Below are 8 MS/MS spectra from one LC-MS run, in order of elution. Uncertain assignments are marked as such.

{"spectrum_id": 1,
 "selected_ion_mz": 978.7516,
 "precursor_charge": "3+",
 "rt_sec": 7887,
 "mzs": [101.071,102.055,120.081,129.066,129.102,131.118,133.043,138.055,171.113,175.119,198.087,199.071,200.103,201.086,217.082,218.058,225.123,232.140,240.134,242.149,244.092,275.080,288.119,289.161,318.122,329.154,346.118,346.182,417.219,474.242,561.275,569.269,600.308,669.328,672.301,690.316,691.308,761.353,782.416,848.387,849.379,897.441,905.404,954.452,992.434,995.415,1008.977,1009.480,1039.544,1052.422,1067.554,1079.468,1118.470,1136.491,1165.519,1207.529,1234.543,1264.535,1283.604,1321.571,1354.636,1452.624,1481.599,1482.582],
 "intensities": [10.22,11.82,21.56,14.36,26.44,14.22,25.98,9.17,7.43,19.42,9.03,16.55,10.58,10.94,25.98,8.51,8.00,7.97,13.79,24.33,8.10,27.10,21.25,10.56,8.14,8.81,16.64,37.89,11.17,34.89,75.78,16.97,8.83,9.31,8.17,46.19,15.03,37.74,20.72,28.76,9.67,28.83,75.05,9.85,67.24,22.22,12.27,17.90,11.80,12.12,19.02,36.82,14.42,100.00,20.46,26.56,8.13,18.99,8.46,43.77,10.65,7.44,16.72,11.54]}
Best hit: LQDSRS(ph)LDGLSEAC(cam)GGAGSSGSAESGAGGGR via the M+1 peak
Conf.: 0.85
Other contenders: LQDS(ph)RSLDGLSEAC(cam)GGAGSSGSAESGAGGGR via the M+1 peak 0.15
Modified residues: phosphorylation on S6 and carbamidomethylation on C14
Monoisotopic mass: 2932.2254 Da
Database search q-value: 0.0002
Order taken from the database: L1-Q2, D3-R5, S6-D8, G9-L10, S11-E12
Peak assignments (first sequence): 101.07 Imm-Q | 102.06 Imm-E | 129.07 int GA | 133.04 Imm-C(cam) | 171.11 int GL | 175.12 y1 | 199.07 int SE-18 | 201.09 int EA | 217.08 int SE | 218.06 int C(cam)G | 225.12 b2-17 | 232.14 y2 | 242.15 b2 | 244.09 int QD | 275.08 int C(cam)GG | 288.12 int SEA | 289.16 y3 | 329.15 y4-17 | 346.12 int AC(cam)GG | 346.18 y4 | 417.22 y5 | 474.24 y6 | 561.28 y7 | 600.31 b5 | 669.33 b6-98 | 672.30 y8-18 | 690.32 y8 | 691.31 b12(2+) | 761.35 y9 | 782.42 b7-98 | 848.39 y10 | 897.44 b8-98 | 905.40 y11 | 954.45 b9-98 | 992.43 y12 | 995.42 b8 | 1067.55 b10-98 | 1079.47 y13 | 1118.47 y14-18 | 1136.49 y14 | 1165.52 b10 | 1207.53 y15 | 1234.54 b11-18 | 1264.54 y16 | 1283.60 b12-98 | 1321.57 y17 | 1452.62 b13 | 1481.60 y18

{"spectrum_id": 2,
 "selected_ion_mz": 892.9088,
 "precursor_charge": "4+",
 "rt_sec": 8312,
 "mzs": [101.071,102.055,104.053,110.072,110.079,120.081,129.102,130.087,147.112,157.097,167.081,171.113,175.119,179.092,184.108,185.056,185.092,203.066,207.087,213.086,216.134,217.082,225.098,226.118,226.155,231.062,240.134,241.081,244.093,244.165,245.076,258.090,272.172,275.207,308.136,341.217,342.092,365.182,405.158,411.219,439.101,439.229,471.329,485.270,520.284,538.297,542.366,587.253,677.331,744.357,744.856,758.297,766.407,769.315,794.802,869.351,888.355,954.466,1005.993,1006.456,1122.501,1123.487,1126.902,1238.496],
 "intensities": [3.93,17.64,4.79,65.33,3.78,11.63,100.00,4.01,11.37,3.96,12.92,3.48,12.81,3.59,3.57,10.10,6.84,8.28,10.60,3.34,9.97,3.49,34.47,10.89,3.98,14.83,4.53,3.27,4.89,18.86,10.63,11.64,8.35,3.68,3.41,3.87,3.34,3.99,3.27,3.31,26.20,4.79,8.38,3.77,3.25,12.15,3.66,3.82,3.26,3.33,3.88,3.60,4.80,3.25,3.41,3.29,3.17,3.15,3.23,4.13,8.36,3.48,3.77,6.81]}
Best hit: HSTIVLDTNDKESPTASKPC(cam)FPENESSPSS(ph)PK via the M+2 peak
Conf.: 0.45
Other contenders: HSTIVLDTNDKESPTASKPC(cam)FPENESS(ph)PSSPK via the M+2 peak 0.25; HSTIVLDTNDKESPTASKPC(cam)FPENESSPS(ph)SPK via the M+2 peak 0.05; HSTIVLDTNDKESPTASKPC(cam)FPENES(ph)SPSSPK via the M+2 peak 0.05
Peak assignments (first sequence): 102.06 Imm-E | 110.07 Imm-H | 120.08 Imm-F | 129.10 y1-18 | 130.09 y1-17 | 147.11 y1 | 157.10 y3-98(2+) | 207.09 b2-18 | 225.10 b2 | 226.16 y2-18 | 244.17 y2 | 308.14 b3-18 | 405.16 int PC(cam)F | 439.23 b4 | 485.27 int PTASK | 520.28 b5-18 | 538.30 b5 | 677.33 b12(2+) | 766.41 b7 | 769.32 y7 | 954.47 b18-17(2+) | 1238.50 y11

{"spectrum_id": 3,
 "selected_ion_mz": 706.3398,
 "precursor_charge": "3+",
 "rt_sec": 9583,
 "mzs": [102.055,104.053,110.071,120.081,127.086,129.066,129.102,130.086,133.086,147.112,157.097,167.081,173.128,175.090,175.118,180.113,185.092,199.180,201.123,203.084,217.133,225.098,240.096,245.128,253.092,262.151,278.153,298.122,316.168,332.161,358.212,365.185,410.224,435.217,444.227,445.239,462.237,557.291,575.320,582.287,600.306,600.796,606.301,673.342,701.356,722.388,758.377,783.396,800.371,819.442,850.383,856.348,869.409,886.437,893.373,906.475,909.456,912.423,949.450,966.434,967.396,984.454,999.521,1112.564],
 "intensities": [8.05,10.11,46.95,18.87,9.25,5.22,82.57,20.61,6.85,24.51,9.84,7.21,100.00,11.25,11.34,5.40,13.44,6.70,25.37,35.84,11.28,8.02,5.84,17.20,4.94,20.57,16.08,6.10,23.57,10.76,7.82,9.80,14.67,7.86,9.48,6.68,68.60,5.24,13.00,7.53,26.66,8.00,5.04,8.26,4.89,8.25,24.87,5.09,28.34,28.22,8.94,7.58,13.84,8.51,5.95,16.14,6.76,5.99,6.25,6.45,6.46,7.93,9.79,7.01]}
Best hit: SLENRMS(ph)PSKSPFLPSMK via the M+1 peak
Conf.: 0.90
Other contenders: SLENRMSPS(ph)KSPFLPSMK via the M+1 peak 0.10
Modified residues: phosphorylation on S7
Monoisotopic mass: 2114.9894 Da
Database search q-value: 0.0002
Order taken from the database: S1-L2, E3-R5, M6-K10
Peak assignments (first sequence): 102.06 Imm-E | 104.05 Imm-M | 120.08 Imm-F | 129.10 y1-18 | 130.09 y1-17 | 147.11 y1 | 157.10 int PS-28 | 167.08 int PS-18 | 173.13 a2 | 185.09 int PS | 201.12 b2 | 217.13 int PF-28 | 245.13 int PF | 278.15 y2 | 332.16 int SPF | 358.21 int PFL | 365.19 y3 | 410.22 y7(2+) | 444.23 y4-18 | 462.24 y4 | 575.32 y5 | 600.31 b5 | 673.34 prec-98(3+) | 722.39 y6 | 800.37 b7-98 | 819.44 y7 | 906.48 y8 | 909.46 y16-98(2+) | 984.45 b9-98

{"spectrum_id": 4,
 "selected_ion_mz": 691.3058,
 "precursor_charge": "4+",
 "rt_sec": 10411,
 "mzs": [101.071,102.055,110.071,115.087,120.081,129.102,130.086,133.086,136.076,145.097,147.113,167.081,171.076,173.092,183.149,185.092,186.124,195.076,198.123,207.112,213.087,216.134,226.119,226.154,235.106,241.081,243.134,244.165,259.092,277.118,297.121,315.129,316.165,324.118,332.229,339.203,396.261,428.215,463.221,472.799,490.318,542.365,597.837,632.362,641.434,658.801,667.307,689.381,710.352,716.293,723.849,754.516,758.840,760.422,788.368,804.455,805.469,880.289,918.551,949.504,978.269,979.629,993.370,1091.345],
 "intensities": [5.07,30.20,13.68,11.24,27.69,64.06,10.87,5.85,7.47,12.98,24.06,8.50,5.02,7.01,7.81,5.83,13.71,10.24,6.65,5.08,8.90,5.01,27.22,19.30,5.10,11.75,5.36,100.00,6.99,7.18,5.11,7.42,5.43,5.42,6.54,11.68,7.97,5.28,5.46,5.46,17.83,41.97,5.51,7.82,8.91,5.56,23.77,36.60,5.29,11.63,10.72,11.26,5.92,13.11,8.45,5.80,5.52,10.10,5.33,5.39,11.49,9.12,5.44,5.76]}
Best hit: KSFSKEELMS(ph)S(ph)DLEETAGSTSIPK via the M+1 peak
Conf.: 0.70
Other contenders: KSFS(ph)KEELMS(ph)SDLEETAGSTSIPK via the M+1 peak 0.10
Peak assignments (first sequence): 102.06 Imm-E | 120.08 Imm-F | 129.10 y1-18 | 130.09 y1-17 | 147.11 y1 | 198.12 b2-18 | 216.13 b2 | 226.15 y2-18 | 244.17 y2 | 632.36 y6 | 689.38 y7 | 716.29 b12-98(2+) | 760.42 y8 | 949.50 b8

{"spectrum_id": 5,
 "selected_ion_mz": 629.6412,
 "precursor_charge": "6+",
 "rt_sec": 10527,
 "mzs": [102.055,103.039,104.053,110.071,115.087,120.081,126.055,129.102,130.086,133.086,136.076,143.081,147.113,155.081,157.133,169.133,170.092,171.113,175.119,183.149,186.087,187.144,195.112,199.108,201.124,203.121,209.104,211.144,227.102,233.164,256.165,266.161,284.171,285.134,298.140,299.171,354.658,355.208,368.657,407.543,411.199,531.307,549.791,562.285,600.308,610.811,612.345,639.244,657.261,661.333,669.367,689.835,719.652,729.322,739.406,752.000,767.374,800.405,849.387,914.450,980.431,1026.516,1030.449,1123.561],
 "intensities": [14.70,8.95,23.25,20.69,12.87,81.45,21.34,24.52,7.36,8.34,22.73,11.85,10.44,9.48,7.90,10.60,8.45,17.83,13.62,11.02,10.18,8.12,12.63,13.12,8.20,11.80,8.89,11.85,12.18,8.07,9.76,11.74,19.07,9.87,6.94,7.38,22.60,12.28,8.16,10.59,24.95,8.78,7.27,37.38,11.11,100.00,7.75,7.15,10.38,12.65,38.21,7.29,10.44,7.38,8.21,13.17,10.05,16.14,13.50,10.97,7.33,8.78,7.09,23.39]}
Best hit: AAIPPPVYEEQDRPRS(ph)PTGPSNSFLANMGGTVAHK via the M+1 peak
Conf.: 0.55
Other contenders: AAIPPPVYEEQDRPRSPTGPSNS(ph)FLANMGGTVAHK via the M+1 peak 0.15; AAIPPPVYEEQDRPRSPT(ph)GPSNSFLANMGGTVAHK via the M+1 peak 0.10
Peak assignments (first sequence): 102.06 Imm-E | 104.05 Imm-M | 110.07 Imm-H | 115.09 a2 | 120.08 Imm-F | 129.10 y1-18 | 130.09 y1-17 | 136.08 Imm-Y | 143.08 b2 | 147.11 y1 | 256.17 b3 | 266.16 y2-18 | 284.17 y2 | 299.17 int LAN | 355.21 y3 | 549.79 y11(2+) | 612.35 y6 | 669.37 y7 | 767.37 y15(2+) | 800.41 y8 | 914.45 y9

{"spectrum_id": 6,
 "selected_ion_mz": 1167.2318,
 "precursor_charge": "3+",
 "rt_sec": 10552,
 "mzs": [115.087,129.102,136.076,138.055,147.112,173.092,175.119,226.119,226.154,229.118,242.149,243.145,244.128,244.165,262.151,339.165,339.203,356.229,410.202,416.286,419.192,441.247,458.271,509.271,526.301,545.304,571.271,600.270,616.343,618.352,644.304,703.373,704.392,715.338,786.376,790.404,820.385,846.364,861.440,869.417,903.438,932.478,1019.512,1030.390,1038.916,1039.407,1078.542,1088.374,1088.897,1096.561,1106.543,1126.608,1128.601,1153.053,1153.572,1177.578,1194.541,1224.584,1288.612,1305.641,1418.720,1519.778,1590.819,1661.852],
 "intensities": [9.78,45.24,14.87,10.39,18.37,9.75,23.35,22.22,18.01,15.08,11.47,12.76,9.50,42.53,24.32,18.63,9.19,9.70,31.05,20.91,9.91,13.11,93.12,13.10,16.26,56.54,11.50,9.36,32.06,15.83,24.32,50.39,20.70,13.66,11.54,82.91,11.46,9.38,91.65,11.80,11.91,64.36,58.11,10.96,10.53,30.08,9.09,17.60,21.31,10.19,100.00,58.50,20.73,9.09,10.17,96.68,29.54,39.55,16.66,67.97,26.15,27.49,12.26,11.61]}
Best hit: INKTS(ph)PVTASDPAGPSYAAATLQASSAASSASPVSR via the M+1 peak
Conf.: 0.85
Other contenders: INKT(ph)SPVTASDPAGPSYAAATLQASSAASSASPVSR via the M+1 peak 0.05
Modified residues: phosphorylation on S5
Monoisotopic mass: 3497.6675 Da
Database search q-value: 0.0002
Order taken from the database: I1-K3, T4-D11, P12-A18, P33-V34
Peak assignments (first sequence): 136.08 Imm-Y | 173.09 int TA | 175.12 y1 | 226.12 int PAG | 242.15 int LQ | 243.15 int NK | 244.13 int AAT | 262.15 y2 | 339.20 b3-17 | 356.23 b3 | 410.20 int PAGPS | 419.19 int PSYA | 441.25 y4-17 | 458.27 y4 | 526.30 b5-98 | 545.30 y5 | 571.27 int PVTASD | 616.34 y6 | 703.37 y7 | 790.40 y8 | 861.44 y9 | 903.44 b8-18 | 932.48 y10 | 1019.51 y11 | 1096.56 b11-98 | 1106.54 y12 | 1177.58 y13 | 1194.54 b11 | 1288.61 y14-17 | 1305.64 y14 | 1418.72 y15 | 1519.78 y16 | 1590.82 y17 | 1661.85 y18

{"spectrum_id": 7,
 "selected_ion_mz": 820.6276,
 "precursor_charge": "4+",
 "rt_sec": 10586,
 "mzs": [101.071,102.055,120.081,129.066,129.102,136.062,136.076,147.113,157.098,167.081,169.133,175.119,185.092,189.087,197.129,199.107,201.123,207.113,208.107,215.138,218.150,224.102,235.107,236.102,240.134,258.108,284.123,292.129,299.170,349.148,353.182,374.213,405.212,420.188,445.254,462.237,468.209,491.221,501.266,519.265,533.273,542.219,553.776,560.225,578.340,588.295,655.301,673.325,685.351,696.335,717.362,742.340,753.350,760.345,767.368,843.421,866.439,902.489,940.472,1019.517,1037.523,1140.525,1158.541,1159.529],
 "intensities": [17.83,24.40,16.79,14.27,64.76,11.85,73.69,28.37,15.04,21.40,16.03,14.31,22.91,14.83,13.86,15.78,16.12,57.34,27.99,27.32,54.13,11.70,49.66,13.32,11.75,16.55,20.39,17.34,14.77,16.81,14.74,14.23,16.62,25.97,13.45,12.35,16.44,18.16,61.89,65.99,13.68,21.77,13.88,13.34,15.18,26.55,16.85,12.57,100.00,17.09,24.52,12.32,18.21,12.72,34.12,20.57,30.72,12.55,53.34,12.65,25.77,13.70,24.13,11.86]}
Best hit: AYLGYQAVPSGSSGSLSTSSSSS(ph)PPGTPSPADAK via the M+1 peak
Conf.: 0.50
Other contenders: AYLGYQAVPS(ph)GSSGSLSTSSSSSPPGTPSPADAK via the M+1 peak 0.05; AYLGYQAVPSGS(ph)SGSLSTSSSSSPPGTPSPADAK via the M+1 peak 0.05; AYLGYQAVPSGSSGS(ph)LSTSSSSSPPGTPSPADAK via the M+1 peak 0.05
Peak assignments (first sequence): 101.07 Imm-Q | 129.10 y1-18 | 136.08 Imm-Y | 147.11 y1 | 157.10 int PS-28 | 167.08 int PS-18 | 169.13 int VP-28 | 185.09 int PS | 189.09 int ST | 197.13 int VP | 199.11 int TP | 201.12 y2-17 | 207.11 a2 | 218.15 y2 | 235.11 b2 | 258.11 int ADA | 284.12 int PAD | 292.13 int YQ | 299.17 int QAV | 349.15 int GYQ | 353.18 int PPGT | 405.21 b4 | 420.19 int GYQA | 462.24 int LGYQ | 468.21 int PSPAD | 501.27 y5 | 519.27 y11(2+) | 553.78 y12-98(2+) | 588.30 y6 | 685.35 y7 | 696.34 b6 | 767.37 b7 | 843.42 y9 | 866.44 b8 | 940.47 y10 | 1019.52 y11-18 | 1037.52 y11

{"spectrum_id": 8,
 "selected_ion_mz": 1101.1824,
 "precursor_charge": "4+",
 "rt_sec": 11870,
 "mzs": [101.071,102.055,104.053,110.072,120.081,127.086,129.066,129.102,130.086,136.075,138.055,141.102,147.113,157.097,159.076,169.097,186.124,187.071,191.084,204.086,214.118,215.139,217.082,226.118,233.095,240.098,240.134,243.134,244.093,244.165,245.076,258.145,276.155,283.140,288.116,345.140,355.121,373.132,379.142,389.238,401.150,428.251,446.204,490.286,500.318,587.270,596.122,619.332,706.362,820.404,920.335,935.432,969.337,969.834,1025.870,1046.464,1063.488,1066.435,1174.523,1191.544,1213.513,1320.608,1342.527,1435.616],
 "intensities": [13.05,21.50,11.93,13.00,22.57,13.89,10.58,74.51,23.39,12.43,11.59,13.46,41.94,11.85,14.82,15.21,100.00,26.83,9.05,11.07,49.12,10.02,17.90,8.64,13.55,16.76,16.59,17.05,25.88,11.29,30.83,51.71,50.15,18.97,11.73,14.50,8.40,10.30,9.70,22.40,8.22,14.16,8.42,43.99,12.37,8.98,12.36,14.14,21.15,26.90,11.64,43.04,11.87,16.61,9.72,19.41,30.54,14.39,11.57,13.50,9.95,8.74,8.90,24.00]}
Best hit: NVSYKEDDDFET(ph)DS(ph)DDLIEMTGEGVDEQQDNSETIEK via the M+2 peak
Conf.: 0.80
Other contenders: NVSYKEDDDFETDS(ph)DDLIEMT(ph)GEGVDEQQDNSETIEK via the M+2 peak 0.10
Peak assignments (first sequence): 101.07 Imm-Q | 102.06 Imm-E | 104.05 Imm-M | 120.08 Imm-F | 129.10 y1-18 | 130.09 y1-17 | 136.08 Imm-Y | 147.11 y1 | 157.10 int GV | 159.08 int TG | 186.12 a2 | 187.07 int GE | 214.12 b2 | 215.14 int TI | 217.08 int SE | 233.10 int MT | 243.13 int IE | 244.09 int QD | 245.08 int ED | 258.15 y2-18 | 276.16 y2 | 283.14 b3-18 | 345.14 int TGEG | 373.13 int DEQ | 389.24 y3 | 446.20 b4-18 | 490.29 y4 | 587.27 y10-18(2+) | 619.33 y5 | 706.36 y6 | 820.40 y7 | 935.43 y8 | 969.34 b16-98(2+) | 969.83 b16-98(2+)+i | 1025.87 b17-98(2+) | 1046.46 y9-17 | 1063.49 y9 | 1066.44 b9 | 1174.52 y10-17 | 1191.54 y10 | 1435.62 y12

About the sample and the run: organism=Homo sapiens. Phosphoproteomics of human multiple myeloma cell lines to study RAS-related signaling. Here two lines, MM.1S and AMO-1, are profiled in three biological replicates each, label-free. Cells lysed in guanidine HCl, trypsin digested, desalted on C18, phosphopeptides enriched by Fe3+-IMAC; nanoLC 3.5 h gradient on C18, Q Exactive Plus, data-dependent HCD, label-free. Sample conditions: health: multiple myeloma; strain: AMO-1; extract: phosphopeptide enrichment (Fe3+-IMAC). Proteolysis was carried out with trypsin. Acquired on Q Exactive Plus with HCD.